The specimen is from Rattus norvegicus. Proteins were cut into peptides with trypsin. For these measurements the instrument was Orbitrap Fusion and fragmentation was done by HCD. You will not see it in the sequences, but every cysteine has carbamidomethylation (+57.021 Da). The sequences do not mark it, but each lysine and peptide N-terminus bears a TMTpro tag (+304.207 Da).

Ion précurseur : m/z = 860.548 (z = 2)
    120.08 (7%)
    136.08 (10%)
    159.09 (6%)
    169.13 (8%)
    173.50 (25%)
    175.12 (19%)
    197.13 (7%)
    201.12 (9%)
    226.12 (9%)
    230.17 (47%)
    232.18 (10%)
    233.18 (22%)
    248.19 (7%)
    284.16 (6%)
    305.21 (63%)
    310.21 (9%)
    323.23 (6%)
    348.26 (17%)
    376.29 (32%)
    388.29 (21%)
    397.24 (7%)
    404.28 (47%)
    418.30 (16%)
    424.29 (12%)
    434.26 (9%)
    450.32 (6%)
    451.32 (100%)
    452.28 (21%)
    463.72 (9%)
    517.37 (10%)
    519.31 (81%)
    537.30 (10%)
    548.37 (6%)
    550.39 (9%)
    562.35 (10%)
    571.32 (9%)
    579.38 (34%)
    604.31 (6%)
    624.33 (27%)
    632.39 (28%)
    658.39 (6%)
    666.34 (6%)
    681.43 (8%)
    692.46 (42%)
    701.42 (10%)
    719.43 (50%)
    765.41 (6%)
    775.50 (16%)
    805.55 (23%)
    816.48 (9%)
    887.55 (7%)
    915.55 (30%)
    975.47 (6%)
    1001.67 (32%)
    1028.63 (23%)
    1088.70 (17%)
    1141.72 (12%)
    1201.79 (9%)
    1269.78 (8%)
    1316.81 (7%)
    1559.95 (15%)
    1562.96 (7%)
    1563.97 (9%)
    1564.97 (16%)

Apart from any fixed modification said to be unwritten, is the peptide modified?
No modifications to list.

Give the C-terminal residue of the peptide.
That is lysine (K).

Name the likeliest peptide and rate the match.
VDISPVLLQK
How sure: firm

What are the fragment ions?
PV-CO internal (169.13); PV internal (197.13); IS internal (201.12); SPV internal (284.16); tag ion (305.21); PVL internal (310.21); a1 (376.29); ISPV internal (397.24); b1 (404.28); y1 (451.32); b2 (519.31); y2-NH3 (562.35); y2 (579.38); b3 (632.39); y3 (692.46); b4-H2O (701.42); b4 (719.43); y4 (805.55); b5 (816.48); a6 (887.55); b6 (915.55); y6 (1001.67); b7 (1028.63); y7 (1088.70); b8 (1141.72); y8 (1201.79); b9 (1269.78); y9 (1316.81)